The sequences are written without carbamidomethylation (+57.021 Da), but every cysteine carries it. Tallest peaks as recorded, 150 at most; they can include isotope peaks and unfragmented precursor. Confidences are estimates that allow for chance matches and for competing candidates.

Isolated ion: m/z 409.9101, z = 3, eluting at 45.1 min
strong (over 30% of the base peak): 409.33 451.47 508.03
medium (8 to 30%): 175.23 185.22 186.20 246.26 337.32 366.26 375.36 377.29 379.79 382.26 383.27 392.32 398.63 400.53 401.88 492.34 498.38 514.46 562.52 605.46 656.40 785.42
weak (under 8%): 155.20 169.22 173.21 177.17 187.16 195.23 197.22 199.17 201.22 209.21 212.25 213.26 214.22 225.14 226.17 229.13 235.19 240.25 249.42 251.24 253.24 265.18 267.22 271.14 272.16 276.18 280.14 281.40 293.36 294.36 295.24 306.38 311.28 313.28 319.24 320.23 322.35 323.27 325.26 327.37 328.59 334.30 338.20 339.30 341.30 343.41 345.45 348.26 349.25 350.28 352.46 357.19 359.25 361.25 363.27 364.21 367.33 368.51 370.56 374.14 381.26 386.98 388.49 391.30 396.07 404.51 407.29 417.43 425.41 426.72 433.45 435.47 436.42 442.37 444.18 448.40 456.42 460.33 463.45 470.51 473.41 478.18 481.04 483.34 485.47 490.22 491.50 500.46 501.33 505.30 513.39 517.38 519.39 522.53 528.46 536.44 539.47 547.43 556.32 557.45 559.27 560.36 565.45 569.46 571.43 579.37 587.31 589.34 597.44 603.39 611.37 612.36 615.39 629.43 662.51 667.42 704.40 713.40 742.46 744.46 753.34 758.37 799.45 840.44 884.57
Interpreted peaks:
ion	m/z
y1+ +R	175.23
y2+ +A	246.26
y3+ +L	359.25
y6++ +SAR	337.32
y7++ +E	401.88
y8++ +V	451.47
y9++ +L	508.03
b7+	713.40
y4-NH3+	498.38
y6-NH3+	656.40
y7-NH3+	785.42
a2+	186.20
Hits:
- NVLVESARLAR: near certain
Mods: none
Mass error: -0.9 ppm
Backbone bonds with an ion: 8 of 10
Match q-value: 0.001
Protein match: Glutamine amidotransferase-like class 1 domain-containing protein 3, mitochondrial isoform X2 (LOC110073857, A0A6J0SS37)
Protein positions: 64-74
Taxon: Pogona vitticeps
Precursor neutral mass: 1226.708 Da

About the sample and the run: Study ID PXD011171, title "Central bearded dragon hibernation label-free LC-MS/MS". Sample species: Pogona vitticeps. enzyme=trypsin. Which instrument? Orbitrap Fusion Lumos. Fragments were measured at unit resolution, so match them within 0.5 m/z.